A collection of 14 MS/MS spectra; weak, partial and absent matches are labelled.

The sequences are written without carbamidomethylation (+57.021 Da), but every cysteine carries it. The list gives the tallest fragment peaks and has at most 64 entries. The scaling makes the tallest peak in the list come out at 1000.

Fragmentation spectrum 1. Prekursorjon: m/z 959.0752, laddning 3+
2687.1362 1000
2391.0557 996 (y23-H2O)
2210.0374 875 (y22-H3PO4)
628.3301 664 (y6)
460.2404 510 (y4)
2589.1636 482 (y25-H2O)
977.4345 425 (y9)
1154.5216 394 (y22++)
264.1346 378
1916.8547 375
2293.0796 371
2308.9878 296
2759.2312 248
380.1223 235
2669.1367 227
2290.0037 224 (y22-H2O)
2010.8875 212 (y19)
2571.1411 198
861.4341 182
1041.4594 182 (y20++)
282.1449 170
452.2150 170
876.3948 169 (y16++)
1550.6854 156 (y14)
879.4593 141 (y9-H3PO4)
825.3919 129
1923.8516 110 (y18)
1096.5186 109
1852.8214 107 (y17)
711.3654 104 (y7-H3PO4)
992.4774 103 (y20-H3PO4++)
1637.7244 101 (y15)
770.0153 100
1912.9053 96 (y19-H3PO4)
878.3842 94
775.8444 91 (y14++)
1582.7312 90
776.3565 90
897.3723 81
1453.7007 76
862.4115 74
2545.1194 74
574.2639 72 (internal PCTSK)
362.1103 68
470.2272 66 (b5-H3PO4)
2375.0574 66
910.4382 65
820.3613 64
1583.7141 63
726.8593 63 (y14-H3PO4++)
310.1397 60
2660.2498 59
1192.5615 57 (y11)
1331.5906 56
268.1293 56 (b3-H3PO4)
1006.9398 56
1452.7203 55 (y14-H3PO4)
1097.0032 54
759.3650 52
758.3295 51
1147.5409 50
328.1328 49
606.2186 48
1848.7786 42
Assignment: TS[+79.9663]PTTPEASATNSPCTSKPAT[+79.9663]PAPSEK, 0.55 or TSPTT[+79.9663]PEASATNSPCTSKPAT[+79.9663]PAPSEK, 0.35 or T[+79.9663]SPTTPEASATNSPCTSKPAT[+79.9663]PAPSEK, 0.05
Too few site-determining ions to place the modification firmly.
Species: Homo sapiens

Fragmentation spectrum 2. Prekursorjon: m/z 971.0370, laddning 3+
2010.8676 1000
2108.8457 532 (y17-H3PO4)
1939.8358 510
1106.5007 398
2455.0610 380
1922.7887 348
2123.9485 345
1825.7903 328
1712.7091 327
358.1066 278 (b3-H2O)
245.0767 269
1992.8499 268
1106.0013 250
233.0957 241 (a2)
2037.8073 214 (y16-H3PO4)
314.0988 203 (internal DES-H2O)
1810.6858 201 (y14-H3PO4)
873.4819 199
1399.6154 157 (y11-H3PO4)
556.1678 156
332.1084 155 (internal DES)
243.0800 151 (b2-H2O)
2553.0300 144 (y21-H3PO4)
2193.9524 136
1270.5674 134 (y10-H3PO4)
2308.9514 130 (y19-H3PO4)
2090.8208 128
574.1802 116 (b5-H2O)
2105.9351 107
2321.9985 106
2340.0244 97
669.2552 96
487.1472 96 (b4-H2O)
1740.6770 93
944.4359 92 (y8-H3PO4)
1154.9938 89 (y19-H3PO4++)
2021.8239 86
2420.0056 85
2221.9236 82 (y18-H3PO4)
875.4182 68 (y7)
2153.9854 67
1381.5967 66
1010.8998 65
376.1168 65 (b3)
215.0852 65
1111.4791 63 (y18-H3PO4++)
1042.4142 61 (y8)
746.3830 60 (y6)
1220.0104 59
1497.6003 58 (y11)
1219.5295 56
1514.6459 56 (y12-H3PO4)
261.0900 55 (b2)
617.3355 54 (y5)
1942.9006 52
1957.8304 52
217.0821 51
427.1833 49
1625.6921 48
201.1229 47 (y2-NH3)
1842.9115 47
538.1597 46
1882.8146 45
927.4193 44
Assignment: EMDESLANLS[+79.9663]EDEYYS[+79.9663]EEERNAK, 0.98
PTMs: phosphorylation on S10 and phosphorylation on S16 | Bonds covered: 7 of 22 | Species: Homo sapiens

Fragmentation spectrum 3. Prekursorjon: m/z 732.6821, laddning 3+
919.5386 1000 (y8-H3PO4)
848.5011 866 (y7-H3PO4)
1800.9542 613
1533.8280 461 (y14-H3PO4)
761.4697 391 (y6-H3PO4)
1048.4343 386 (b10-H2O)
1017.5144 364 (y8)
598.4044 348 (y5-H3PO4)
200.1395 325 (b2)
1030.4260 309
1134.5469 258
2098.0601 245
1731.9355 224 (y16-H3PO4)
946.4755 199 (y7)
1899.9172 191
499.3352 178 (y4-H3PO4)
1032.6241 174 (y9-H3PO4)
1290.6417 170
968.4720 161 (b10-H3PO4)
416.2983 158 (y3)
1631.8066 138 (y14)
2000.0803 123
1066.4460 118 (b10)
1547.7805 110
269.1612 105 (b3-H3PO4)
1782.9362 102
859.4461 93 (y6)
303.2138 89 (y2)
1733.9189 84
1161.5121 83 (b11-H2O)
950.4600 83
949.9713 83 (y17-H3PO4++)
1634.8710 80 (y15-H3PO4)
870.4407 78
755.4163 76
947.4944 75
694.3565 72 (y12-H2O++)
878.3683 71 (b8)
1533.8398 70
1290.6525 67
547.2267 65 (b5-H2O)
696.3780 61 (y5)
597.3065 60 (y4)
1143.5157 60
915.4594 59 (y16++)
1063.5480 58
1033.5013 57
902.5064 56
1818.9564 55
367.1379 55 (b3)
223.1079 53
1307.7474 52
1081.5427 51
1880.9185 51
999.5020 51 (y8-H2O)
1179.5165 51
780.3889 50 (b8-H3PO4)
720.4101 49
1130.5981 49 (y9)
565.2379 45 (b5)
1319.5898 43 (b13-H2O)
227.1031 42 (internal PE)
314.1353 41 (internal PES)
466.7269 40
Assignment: AKS[+79.9663]PTPESSTIASYVT[+79.9663]LRK, 0.99
PTMs: phosphorylation on S3 and phosphorylation on T16 | Bonds covered: 12 of 18 | Species: Homo sapiens

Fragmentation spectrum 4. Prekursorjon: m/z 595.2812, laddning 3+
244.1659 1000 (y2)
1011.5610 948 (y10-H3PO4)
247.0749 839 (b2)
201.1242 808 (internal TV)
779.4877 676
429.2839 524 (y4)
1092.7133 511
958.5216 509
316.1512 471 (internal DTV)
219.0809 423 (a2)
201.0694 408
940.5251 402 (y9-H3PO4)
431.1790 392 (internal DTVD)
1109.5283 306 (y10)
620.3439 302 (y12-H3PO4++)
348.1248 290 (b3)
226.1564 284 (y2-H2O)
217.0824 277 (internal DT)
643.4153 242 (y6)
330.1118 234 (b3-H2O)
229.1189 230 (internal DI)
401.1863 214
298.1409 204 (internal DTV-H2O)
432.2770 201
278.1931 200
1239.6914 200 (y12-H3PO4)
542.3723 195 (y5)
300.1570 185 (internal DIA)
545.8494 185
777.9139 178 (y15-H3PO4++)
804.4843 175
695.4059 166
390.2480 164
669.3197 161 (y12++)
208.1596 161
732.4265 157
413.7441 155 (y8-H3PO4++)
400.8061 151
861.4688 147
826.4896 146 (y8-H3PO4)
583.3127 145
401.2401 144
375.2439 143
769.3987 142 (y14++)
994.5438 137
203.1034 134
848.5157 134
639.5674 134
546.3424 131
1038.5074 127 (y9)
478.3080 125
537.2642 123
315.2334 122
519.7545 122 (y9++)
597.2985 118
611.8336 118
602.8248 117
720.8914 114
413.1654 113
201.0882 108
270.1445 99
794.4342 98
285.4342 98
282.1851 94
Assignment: MDTVDIANNS[+79.9663]TLGKPK, 0.95
PTMs: phosphorylation on S10 | Bonds covered: 9 of 15

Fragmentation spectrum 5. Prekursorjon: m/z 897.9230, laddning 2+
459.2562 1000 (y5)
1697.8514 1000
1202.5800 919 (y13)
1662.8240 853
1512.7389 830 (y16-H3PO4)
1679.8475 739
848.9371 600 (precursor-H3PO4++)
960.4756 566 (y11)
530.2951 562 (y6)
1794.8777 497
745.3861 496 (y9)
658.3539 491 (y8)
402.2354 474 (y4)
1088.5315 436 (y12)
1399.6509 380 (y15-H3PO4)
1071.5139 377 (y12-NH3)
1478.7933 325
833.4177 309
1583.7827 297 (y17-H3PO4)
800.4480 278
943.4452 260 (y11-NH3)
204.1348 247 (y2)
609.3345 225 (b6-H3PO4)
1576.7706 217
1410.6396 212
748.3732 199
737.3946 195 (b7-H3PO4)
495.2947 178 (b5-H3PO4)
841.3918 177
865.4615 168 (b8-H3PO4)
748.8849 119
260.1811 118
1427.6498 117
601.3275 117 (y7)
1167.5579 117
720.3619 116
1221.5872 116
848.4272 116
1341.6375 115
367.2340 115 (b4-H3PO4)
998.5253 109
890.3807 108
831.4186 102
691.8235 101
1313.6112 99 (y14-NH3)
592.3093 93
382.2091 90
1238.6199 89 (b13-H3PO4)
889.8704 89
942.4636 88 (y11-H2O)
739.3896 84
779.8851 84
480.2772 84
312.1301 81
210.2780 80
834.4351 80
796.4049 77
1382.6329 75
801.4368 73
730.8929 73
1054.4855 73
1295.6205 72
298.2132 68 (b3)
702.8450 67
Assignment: LALS[+79.9663]QNQQSSGAAGPTGK, 0.99
PTMs: phosphorylation on S4 | Bonds covered: 11 of 17 | Species: Homo sapiens

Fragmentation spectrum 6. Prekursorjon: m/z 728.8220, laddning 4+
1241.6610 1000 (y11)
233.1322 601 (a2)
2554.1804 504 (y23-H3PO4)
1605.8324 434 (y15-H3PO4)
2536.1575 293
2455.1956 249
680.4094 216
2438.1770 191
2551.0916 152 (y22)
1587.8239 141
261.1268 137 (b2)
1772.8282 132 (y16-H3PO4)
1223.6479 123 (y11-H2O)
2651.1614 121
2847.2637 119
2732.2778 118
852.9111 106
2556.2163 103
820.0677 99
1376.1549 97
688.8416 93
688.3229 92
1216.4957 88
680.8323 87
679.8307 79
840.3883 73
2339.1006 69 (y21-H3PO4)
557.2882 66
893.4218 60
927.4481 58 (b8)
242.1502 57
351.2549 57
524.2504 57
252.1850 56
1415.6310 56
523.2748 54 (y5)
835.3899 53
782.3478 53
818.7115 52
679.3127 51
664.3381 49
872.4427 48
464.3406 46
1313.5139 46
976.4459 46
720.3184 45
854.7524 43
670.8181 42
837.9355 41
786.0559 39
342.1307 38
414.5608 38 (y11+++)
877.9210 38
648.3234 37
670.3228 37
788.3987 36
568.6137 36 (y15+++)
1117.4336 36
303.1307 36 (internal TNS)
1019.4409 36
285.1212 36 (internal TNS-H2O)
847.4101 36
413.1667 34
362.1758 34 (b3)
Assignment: M[+15.9949]ITNSLNHDS[+79.9663]PPST[+79.9663]PPRRPDTSTSK, 0.55 or M[+15.9949]ITNSLNHDS[+79.9663]PPS[+79.9663]TPPRRPDTSTSK, 0.20 or M[+15.9949]ITNS[+79.9663]LNHDSPPST[+79.9663]PPRRPDTSTSK, 0.10
Too few site-determining ions to place the modification firmly.
Species: Homo sapiens

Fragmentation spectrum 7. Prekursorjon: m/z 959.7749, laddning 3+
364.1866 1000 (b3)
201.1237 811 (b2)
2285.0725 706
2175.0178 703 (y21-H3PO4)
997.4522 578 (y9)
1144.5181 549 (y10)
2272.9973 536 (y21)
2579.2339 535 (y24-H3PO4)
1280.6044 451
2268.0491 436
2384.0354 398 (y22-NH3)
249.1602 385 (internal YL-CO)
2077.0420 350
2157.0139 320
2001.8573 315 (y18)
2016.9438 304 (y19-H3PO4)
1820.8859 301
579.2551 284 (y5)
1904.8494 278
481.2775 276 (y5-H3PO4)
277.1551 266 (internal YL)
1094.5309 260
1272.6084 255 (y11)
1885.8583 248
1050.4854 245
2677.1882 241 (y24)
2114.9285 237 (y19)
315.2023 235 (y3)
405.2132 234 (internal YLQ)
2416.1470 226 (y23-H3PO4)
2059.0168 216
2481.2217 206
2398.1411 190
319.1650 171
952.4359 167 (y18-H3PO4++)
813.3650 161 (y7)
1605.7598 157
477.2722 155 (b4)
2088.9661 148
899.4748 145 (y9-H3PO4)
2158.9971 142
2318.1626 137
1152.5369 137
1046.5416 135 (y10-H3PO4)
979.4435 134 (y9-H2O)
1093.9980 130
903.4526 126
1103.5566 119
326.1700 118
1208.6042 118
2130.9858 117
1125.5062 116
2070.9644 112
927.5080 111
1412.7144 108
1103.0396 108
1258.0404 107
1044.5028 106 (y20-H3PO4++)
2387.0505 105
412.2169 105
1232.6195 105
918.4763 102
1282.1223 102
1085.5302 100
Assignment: TVYLQSALSSSTS[+79.9663]AEKFPSPHPS[+79.9663]PAK, 0.25 or TVYLQSALSSS[+79.9663]TSAEKFPSPHPS[+79.9663]PAK, 0.20 or TVYLQSALSS[+79.9663]STSAEKFPSPHPS[+79.9663]PAK, 0.20 or TVYLQSALS[+79.9663]SSTSAEKFPSPHPS[+79.9663]PAK, 0.20
Too few site-determining ions to place the modification firmly.
Species: Homo sapiens

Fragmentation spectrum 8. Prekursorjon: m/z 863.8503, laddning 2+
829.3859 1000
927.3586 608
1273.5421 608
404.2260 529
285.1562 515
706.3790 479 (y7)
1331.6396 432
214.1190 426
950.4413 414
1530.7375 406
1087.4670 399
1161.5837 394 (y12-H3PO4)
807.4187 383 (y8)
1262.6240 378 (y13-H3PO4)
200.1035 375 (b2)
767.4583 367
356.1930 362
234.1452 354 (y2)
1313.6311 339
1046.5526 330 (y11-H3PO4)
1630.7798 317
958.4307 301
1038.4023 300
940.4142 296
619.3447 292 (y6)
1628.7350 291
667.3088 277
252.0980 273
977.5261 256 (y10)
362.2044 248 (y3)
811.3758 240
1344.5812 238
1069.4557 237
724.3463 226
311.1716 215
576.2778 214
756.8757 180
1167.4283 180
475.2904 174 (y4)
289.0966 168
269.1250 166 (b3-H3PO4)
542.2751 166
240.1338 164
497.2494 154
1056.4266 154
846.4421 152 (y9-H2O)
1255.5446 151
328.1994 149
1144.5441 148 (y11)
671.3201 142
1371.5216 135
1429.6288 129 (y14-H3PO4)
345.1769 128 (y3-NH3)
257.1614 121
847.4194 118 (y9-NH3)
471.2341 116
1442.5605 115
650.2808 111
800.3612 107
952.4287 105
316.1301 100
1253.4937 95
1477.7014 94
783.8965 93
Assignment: AQS[+79.9663]TDS[+79.9663]LGTSGSLQSK, 0.95
PTMs: phosphorylation on S3 and phosphorylation on S6 | Bonds covered: 9 of 15 | Species: Homo sapiens

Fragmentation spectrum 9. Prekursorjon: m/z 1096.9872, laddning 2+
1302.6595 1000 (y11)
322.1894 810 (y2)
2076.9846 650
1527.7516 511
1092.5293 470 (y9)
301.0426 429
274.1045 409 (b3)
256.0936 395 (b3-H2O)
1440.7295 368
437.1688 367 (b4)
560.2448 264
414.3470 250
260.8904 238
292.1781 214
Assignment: DSAYISSS[+79.9663]PLGSHQVFDFR, 0.55 or DSAYIS[+79.9663]SSPLGSHQVFDFR, 0.25 or DSAYISS[+79.9663]SPLGSHQVFDFR, 0.10
Too few site-determining ions to place the modification firmly.
Species: Homo sapiens

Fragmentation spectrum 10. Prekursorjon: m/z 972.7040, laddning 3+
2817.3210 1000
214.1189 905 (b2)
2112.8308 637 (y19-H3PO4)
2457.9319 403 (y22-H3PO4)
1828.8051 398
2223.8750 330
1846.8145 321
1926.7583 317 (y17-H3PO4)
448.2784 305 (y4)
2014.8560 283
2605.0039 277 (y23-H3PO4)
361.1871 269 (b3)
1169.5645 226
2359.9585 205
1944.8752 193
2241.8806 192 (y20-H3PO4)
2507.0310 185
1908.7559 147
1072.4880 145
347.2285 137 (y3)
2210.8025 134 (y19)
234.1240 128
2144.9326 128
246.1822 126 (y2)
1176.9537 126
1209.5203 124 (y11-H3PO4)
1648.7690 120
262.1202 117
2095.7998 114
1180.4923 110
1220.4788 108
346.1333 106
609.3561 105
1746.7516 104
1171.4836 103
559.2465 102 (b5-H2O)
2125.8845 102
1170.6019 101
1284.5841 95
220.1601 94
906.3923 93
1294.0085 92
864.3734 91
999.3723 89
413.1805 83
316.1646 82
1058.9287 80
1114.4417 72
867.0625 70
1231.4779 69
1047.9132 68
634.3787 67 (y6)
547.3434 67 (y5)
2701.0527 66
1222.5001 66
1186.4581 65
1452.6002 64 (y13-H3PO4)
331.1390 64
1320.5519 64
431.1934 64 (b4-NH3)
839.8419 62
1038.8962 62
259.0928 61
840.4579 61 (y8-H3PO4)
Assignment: VNFSEEGETEEDDQDS[+79.9663]SHS[+79.9663]SVTTVK, 0.40 or VNFSEEGETEEDDQDSS[+79.9663]HS[+79.9663]SVTTVK, 0.35 or VNFSEEGETEEDDQDS[+79.9663]S[+79.9663]HSSVTTVK, 0.15
Too few site-determining ions to place the modification firmly.
Species: Homo sapiens

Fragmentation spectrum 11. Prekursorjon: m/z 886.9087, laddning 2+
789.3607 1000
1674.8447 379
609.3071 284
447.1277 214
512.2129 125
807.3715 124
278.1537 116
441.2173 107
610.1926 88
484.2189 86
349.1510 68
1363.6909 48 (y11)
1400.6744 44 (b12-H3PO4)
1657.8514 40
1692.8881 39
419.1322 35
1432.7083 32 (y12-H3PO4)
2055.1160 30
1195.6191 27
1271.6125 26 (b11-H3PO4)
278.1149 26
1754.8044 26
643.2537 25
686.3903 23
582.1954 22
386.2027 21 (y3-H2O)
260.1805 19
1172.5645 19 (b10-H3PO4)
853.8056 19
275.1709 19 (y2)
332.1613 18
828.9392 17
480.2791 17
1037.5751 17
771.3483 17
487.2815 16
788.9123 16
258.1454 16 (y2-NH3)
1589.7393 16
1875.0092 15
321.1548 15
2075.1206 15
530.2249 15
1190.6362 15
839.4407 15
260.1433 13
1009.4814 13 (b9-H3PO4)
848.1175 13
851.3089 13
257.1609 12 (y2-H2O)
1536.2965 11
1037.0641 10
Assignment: IES[+79.9663]PERTDVYVEQK, 0.90
PTMs: phosphorylation on S3 | Bonds covered: 2 of 13 | Species: Homo sapiens

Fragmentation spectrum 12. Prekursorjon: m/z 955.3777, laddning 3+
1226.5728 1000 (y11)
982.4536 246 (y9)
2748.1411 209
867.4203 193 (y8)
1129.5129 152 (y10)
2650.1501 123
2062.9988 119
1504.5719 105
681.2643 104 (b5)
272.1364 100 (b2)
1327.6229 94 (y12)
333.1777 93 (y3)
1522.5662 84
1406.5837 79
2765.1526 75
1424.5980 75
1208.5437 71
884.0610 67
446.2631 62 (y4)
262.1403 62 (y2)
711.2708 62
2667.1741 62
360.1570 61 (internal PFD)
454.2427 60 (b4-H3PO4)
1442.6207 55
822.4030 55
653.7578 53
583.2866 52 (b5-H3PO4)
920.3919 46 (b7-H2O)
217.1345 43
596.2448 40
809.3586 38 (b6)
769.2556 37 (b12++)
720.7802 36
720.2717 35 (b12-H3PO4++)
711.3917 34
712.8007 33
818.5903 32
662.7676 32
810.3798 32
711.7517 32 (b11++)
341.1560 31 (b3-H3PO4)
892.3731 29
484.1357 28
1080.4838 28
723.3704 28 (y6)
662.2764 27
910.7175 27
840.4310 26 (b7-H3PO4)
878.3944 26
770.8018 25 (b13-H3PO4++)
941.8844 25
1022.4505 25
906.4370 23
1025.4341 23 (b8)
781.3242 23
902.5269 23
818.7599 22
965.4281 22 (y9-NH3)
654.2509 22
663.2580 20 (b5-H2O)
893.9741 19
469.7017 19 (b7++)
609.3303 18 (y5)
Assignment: RDS[+79.9663]LEKESS[+79.9663]DDDTPFDGSNYLADK, 0.90 or RDS[+79.9663]LEKES[+79.9663]SDDDTPFDGSNYLADK, 0.10
Too few site-determining ions to place the modification firmly.
PTMs: phosphorylation on S3 and phosphorylation on S9 | Bonds covered: 16 of 23 | Species: Homo sapiens

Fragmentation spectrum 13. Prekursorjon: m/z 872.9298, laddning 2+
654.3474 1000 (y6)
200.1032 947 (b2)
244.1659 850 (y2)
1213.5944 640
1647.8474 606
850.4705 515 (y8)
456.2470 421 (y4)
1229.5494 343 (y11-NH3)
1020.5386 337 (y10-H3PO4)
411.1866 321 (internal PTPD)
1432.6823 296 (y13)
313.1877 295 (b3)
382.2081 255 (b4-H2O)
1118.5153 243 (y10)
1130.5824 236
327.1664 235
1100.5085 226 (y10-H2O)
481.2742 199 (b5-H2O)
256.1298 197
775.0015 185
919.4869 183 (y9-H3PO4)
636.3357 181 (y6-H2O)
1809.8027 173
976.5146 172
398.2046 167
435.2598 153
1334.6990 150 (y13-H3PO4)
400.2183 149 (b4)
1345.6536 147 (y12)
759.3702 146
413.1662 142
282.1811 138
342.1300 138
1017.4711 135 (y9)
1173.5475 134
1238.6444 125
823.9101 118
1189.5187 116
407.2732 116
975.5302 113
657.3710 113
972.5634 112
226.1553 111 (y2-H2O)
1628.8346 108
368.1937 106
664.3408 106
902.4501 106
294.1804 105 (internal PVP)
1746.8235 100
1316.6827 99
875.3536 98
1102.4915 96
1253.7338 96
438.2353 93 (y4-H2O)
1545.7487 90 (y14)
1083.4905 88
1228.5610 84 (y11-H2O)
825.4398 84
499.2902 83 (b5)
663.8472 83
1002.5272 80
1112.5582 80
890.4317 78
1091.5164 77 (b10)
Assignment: AQLSVQTS[+79.9663]PVPTPDPK, 0.99
PTMs: phosphorylation on S8 | Bonds covered: 10 of 15 | Species: Homo sapiens

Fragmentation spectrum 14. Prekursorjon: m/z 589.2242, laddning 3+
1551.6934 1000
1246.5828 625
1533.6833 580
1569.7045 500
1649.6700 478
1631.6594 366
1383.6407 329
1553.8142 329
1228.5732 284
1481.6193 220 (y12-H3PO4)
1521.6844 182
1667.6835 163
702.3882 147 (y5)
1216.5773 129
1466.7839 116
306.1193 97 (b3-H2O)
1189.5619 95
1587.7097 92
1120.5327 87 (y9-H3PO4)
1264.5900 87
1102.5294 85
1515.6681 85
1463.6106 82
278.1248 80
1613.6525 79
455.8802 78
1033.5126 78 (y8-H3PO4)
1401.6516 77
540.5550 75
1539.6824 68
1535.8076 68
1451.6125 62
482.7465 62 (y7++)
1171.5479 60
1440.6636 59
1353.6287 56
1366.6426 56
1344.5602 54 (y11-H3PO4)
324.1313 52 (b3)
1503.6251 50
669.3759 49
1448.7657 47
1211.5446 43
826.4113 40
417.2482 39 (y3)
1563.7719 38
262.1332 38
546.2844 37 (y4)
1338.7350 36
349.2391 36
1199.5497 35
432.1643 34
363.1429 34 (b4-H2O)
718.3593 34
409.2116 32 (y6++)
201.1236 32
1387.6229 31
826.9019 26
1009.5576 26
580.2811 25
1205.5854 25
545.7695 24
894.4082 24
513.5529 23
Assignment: EGHGS[+79.9663]SS[+79.9663]FDRELER, 0.50 or EGHGS[+79.9663]S[+79.9663]SFDRELER, 0.35
Too few site-determining ions to place the modification firmly.
Species: Homo sapiens

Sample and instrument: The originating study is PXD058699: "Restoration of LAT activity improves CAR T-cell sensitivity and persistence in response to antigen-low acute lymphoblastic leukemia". The sample is from Homo sapiens. Protease: trypsin. Instrument | Q Exactive HF-X. Fragment m/z values are singly charged equivalents where a charge could be assigned, and as recorded otherwise.